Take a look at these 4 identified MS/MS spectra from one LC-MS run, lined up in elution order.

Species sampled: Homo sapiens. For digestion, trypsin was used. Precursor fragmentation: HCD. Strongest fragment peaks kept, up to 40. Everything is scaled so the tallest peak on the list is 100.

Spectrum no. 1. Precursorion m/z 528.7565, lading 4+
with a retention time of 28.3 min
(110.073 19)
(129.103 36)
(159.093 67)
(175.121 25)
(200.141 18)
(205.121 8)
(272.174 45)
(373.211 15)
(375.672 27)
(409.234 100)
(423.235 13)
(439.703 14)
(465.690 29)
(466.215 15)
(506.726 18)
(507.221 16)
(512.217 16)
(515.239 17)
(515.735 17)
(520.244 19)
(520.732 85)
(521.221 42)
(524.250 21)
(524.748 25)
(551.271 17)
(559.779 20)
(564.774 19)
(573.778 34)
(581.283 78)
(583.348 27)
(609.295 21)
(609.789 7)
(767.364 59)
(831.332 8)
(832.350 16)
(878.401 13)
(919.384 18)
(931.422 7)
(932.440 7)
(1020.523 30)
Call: KSTGRGEEDSVAQWGDHPR
How sure: firm, 99%
Modified residues: none; From protein: Uncharacterized protein KIAA1671 (KIAA1671, Q9BY89); Protein positions: 1378-1396; Precursor neutral mass: 2110.997 Da
What each peak is:
110.073  immonium H
159.093  b3²⁺
175.121  y1
205.121  y3²⁺
272.174  y2
375.672  y6-NH3²⁺
409.234  y3
439.703  y7-NH3²⁺
466.215  y12³⁺
515.239  b10-H2O²⁺
515.735  b10-NH3²⁺
564.774  b11-H2O²⁺
573.778  b11²⁺
581.283  y5
609.295  b12²⁺
767.364  y6
878.401  y7-NH3

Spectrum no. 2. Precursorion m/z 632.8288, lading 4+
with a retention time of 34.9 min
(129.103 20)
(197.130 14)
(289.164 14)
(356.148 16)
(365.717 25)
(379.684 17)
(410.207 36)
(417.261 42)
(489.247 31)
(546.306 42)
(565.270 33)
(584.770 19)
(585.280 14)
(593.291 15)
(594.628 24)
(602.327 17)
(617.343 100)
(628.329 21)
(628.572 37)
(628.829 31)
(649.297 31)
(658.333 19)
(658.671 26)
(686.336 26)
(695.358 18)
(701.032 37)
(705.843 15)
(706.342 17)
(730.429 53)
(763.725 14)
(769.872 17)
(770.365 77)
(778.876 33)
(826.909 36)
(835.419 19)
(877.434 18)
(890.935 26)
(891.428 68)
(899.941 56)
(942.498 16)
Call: QLADERSNRDELELELAENRK
How sure: good, 90%
Modified residues: none; From protein: Nuclear mitotic apparatus protein 1 (NUMA1, Q14980); Protein positions: 222-242; Precursor neutral mass: 2527.286 Da
What each peak is:
129.103  y1-H2O
365.717  y6²⁺
410.207  b4-H2O
417.261  y3
546.306  y4
593.291  b10²⁺
617.343  y5
628.329  p-H2O⁴⁺
628.572  p-NH3⁴⁺
628.829  p-NH3⁴⁺ M+1
649.297  b11-NH3²⁺
695.358  b6-H2O
701.032  y17³⁺
705.843  b12-NH3²⁺
706.342  b12-NH3²⁺ M+1
730.429  y6
769.872  b13-H2O²⁺
770.365  b13-NH3²⁺
778.876  b13²⁺
826.909  b14-NH3²⁺
835.419  b14²⁺
890.935  b15-H2O²⁺
891.428  b15-NH3²⁺
899.941  b15²⁺

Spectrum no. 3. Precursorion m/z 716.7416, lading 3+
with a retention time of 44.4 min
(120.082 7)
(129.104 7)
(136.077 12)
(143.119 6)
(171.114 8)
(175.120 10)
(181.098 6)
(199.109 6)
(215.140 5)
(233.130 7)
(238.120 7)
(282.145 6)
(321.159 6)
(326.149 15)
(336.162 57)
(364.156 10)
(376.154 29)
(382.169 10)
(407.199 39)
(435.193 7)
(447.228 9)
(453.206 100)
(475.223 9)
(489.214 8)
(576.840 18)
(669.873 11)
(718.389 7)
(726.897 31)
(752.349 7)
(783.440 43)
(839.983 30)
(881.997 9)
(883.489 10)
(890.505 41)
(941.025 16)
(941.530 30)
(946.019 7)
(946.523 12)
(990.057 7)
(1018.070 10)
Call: LGPTTLLNGELRPYHTPLR
How sure: firm, 99%
Modified residues: none; From protein: Uncharacterized protein KIAA1671 (KIAA1671, Q9BY89); Protein positions: 684-702; Precursor neutral mass: 2147.203 Da
What each peak is:
136.077  immonium Y
143.119  a2
171.114  b2
175.120  y1
576.840  y9²⁺
669.873  y11²⁺
718.389  y12-NH3²⁺
726.897  y12²⁺
783.440  y13²⁺
839.983  y14²⁺
881.997  y15-NH3²⁺
883.489  y7
890.505  y15²⁺
941.025  y16²⁺
941.530  y16²⁺ M+1
1018.070  y18²⁺

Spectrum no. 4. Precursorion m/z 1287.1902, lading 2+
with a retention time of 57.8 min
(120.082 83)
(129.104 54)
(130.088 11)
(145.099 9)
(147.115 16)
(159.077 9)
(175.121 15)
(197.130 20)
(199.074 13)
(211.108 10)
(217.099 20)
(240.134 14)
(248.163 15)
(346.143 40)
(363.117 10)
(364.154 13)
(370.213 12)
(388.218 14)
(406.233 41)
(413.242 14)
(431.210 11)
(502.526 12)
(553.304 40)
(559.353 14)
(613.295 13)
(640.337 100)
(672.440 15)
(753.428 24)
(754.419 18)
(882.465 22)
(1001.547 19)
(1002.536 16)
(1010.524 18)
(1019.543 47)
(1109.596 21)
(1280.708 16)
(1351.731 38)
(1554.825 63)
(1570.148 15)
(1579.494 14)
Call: FSELTAEKLGFAGLVQEISFGTTK
How sure: good, 90%
Modified residues: none; From protein: T-complex protein 1 subunit epsilon (CCT5, P48643); Protein positions: 345-368; Precursor neutral mass: 2572.366 Da
What each peak is:
120.082  immonium F
129.104  y1-H2O
130.088  y1-NH3
147.115  y1
159.077  int. GT
217.099  b2-H2O
248.163  y2
346.143  b3-H2O
364.154  b3
388.218  y4-H2O
406.233  y4
553.304  y5
640.337  y6
753.428  y7
882.465  y8
1001.547  b9-H2O
1002.536  b19-NH3²⁺
1010.524  y9
1019.543  b9
1109.596  y10
1554.825  y15